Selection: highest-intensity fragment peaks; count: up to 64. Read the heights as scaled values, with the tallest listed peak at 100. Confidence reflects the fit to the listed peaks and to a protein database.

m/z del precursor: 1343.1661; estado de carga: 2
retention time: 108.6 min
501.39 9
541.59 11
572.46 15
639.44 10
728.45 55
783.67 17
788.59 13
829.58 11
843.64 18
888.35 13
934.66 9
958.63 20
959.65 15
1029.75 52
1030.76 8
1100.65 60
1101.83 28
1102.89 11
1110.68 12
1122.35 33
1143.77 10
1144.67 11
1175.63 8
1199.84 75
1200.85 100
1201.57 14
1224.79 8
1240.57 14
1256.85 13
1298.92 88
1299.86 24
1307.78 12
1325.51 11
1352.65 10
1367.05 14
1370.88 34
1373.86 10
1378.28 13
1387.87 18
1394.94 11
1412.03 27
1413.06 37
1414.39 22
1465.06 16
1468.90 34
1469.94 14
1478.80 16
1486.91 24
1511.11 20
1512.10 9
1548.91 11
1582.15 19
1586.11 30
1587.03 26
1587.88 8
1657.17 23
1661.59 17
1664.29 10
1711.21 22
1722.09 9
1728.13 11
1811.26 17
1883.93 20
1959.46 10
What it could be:
1. N[Deamidated]MITGASQADNAVLVVAADDGVAPQTR (low)
2. NMITGASQ[Deamidated]ADNAVLVVAADDGVAPQTR (low)
3. NMITGASQADN[Deamidated]AVLVVAADDGVAPQTR (very low)
The peaks do not settle the modification site.
Peak identities for the leading candidate: 728.45 is y7, 843.64 is y8, 958.63 is y9, 1029.75 is y10, 1100.65 is y11, 1199.84 is y12, 1298.92 is y13, 1412.03 is y14, 1511.11 is y15, 1582.15 is y16, 1811.26 is y18, 1175.63 is b12, 1387.87 is b14, 1486.91 is b15, 1586.11 is b16, 1657.17 is b17, 1728.13 is b18, 1394.94 is y14-NH3, 1256.85 is b13-H2O, 1370.88 is b14-NH3, 1468.90 is b15-H2O, 1711.21 is b18-NH3, 501.39 is b5-NH3 or y4, 572.46 is y5 or b6-NH3, 959.65 is y9 isotope, 1030.76 is y10 isotope, 1101.83 is y11 isotope, 1299.86 is y13 isotope, 1512.10 is y15 isotope, 1587.03 is b16 isotope

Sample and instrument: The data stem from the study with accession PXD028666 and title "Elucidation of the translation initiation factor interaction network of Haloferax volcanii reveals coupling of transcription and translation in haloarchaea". Species: Haloferax volcanii. Recorded for this sample: material: cytoplasmic extract, nickel affinity eluate; extract: His6-tag co-affinity isolation, tryptic digest. Peptides were generated by digestion with trypsin. Mass spectrometer LTQ Orbitrap Velos, fragmentation CID. MS2 resolution: low (0.5 m/z tolerance).